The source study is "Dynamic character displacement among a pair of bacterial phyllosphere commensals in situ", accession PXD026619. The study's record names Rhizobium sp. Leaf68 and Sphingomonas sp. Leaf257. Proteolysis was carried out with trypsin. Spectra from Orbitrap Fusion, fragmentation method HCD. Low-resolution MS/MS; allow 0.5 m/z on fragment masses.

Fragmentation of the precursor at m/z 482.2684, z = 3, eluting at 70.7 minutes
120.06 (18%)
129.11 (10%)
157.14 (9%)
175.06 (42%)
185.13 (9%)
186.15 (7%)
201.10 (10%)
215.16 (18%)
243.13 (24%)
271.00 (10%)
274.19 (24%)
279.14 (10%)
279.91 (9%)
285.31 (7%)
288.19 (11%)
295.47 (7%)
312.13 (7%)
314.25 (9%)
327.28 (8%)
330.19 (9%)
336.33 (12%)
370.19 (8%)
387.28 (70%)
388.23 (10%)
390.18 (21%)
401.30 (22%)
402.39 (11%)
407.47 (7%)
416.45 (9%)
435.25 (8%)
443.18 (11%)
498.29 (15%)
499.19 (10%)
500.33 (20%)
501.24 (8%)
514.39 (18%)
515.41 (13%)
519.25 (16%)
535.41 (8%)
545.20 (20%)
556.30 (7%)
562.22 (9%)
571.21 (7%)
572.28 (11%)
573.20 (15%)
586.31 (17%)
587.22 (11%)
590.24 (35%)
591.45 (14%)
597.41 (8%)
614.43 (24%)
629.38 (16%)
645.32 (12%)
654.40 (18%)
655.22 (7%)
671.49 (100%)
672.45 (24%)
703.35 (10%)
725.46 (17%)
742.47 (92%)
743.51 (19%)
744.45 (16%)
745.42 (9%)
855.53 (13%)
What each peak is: y1 at 175.06 | y2 at 274.19 | y3 at 387.28 | y4 at 500.33 | y5 at 614.43 | y6 at 671.49 | y6 2+ at 336.33 | y7 at 742.47 | y8 at 855.53 | b4 at 390.18 | b5 at 519.25 | b6 at 590.24 | b7 at 703.35 | b9 2+ at 416.45 | b12 2+ at 586.31 | y1-H2O at 157.14 | y3-NH3 at 370.19 | y5-NH3 at 597.41 | y6-NH3 at 654.40 | y7-NH3 at 725.46 | b6-H2O at 572.28 | b6-NH3 at 573.20 | b9-H2O 2+ at 407.47 | a6 at 562.22 | immonium F at 120.06 | y3 isotope at 388.23 | y6-NH3 isotope at 655.22 | y6 isotope at 672.45 | y7 isotope at 743.51
Putative peptide: FGGQEAIAGNILVR
Match confidence: firm
Lower-ranked matches: none close
Modifications: none
Elemental formula: C64H105N19O19
Calculated monoisotopic mass: 1443.7834 Da
Mass error: -0.0 ppm
Bond coverage: 10 of 13
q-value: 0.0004
Measured neutral mass: 1443.783 Da